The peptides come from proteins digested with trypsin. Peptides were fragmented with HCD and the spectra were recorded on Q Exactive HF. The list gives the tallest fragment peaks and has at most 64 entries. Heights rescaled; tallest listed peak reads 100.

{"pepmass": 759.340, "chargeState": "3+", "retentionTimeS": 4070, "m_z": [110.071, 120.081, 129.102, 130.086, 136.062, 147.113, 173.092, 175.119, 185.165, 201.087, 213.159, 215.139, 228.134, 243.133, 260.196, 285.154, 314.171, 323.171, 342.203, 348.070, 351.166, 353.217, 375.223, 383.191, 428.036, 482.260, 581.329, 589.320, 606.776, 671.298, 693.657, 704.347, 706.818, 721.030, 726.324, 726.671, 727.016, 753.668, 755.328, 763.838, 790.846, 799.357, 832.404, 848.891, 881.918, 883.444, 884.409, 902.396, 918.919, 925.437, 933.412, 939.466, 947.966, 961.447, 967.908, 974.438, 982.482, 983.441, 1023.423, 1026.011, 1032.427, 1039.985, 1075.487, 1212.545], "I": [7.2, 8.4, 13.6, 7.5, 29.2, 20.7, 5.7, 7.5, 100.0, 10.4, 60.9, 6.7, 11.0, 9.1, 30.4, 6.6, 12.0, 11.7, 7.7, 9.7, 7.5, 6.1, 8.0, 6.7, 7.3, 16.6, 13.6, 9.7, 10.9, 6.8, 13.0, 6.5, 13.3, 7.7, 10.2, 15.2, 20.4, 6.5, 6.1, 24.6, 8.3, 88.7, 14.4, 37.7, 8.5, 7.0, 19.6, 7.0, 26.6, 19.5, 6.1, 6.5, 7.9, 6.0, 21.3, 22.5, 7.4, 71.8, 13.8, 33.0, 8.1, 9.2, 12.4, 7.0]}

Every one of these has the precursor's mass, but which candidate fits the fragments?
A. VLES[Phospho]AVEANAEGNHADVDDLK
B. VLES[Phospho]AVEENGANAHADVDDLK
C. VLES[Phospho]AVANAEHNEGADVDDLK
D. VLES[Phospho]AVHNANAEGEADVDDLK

Answer: C
How many b and y ions does each candidate match? 14 for A, 12 for B, 20 for C and 13 for D.

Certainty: 0.99
Fragment annotation: 185.17 [a2] | 799.36 [y15(2+)] | 983.44 [y19-98(2+)] | 213.16 [b2] | 848.89 [y16(2+)] | 260.20 [y2] | 918.92 [y18-98(2+)] | 763.84 [y14(2+)] | 967.91 [y18(2+)] | 147.11 [y1] | 884.41 [y17(2+)] | 482.26 [b5-98] | 832.40 [y8] | 1023.42 [y19-18(2+)] | 129.10 [y1-18] | 581.33 [b6-98] | 706.82 [y13(2+)] | 1075.49 [y10] | 606.78 [y11(2+)] | 201.09 [internal-AE] | 589.32 [y5] | 1039.99 [y20-98(2+)] | 243.13 [internal-LE] | 790.85 [y15-17(2+)] | 1032.43 [y19(2+)] | 375.22 [y3] | 342.20 [b3] | 130.09 [y1-17] | 110.07 [immonium H] | 1212.55 [y11] | 671.30 [y12(2+)] | 215.14 [internal-LE-28] | 285.15 [internal-VAN] | 704.35 [y6] | 753.67 [precursor-17(3+)] | 755.33 [y14-17(2+)] | 961.45 [y9] | 173.09 [internal-AE-28]